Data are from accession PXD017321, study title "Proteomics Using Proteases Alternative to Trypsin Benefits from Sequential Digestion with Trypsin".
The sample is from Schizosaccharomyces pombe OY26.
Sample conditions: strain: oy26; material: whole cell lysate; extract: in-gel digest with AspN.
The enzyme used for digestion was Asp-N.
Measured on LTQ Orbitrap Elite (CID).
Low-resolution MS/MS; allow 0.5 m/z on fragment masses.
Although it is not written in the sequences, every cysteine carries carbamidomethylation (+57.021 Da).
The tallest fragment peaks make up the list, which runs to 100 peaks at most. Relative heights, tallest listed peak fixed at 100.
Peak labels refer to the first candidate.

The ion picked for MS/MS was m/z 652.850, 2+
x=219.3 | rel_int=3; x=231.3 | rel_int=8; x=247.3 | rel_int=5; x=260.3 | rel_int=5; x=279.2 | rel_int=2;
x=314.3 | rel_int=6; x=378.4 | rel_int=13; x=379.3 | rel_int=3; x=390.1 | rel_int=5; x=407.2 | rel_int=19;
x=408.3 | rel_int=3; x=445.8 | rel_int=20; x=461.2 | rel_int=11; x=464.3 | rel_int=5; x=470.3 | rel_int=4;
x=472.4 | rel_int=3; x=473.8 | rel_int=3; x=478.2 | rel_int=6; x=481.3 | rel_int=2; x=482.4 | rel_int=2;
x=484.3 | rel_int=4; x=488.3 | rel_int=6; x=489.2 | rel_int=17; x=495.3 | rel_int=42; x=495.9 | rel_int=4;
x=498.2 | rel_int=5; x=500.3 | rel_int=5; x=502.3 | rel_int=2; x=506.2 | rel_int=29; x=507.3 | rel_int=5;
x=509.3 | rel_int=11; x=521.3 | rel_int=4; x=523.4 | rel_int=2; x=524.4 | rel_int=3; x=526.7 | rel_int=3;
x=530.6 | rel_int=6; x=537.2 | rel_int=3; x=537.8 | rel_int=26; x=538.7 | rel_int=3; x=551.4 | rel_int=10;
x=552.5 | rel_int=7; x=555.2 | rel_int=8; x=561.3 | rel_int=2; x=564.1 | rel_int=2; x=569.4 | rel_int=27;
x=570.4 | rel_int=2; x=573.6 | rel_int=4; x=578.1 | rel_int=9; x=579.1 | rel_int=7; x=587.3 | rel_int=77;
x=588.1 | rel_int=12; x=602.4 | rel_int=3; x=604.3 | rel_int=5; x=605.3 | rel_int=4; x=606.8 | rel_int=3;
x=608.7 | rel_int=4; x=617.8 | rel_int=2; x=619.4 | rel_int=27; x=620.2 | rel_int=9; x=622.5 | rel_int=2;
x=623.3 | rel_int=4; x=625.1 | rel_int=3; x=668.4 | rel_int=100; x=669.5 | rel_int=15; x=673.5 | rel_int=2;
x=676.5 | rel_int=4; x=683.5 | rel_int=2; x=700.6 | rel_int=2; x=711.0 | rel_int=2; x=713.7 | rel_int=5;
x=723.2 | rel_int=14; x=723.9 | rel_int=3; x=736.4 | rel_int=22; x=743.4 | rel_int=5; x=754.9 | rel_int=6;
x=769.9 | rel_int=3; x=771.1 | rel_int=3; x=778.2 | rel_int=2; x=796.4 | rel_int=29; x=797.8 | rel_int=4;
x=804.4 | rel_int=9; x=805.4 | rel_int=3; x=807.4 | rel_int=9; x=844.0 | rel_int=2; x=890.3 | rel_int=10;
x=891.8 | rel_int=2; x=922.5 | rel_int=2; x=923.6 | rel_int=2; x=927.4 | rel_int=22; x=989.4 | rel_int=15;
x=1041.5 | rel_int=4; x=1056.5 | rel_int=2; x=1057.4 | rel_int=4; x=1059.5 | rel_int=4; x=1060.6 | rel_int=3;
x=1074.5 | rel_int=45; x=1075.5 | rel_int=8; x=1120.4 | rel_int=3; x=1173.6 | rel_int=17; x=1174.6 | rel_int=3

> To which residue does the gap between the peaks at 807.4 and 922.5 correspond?
The separation is 115.1, consistent with aspartate (D) at residue mass 115.0.

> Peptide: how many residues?
12 amino acid residues.

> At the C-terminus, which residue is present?
The residue is leucine or isoleucine (L/I).

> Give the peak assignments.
{"y2 +VL": 231.3, "y3 +F": 378.4, "y4 +M": 509.3, "y6 +VQ": 736.4, "y7 +A": 807.4, "y8 +D": 922.5, "b5": 498.2, "b6 +A": 569.4, "b7 +V": 668.4, "b8 +Q": 796.4, "b9 +M": 927.4, "b10 +F": 1074.5, "b11 +V": 1173.6, "y5-H2O": 619.4, "b10-H2O": 1056.5, "a5": 470.3, "y3 isotope": 379.3, "b6 isotope": 570.4, "y5-H2O isotope": 620.2, "b7 isotope": 669.5, "b10 isotope": 1075.5, "b11 isotope": 1174.6}

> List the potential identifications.
ALPTDAVQMFVL (confident)

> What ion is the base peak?
What appears at m/z 668.4 is b7, namely the first 7 residues (ALPTDAV), charge 1+.

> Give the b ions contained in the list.
b5, b6, b7, b8, b9, b10 and b11.

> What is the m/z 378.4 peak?
m/z 378.4 = y3; the last 3 residues (FVL), charge 1+.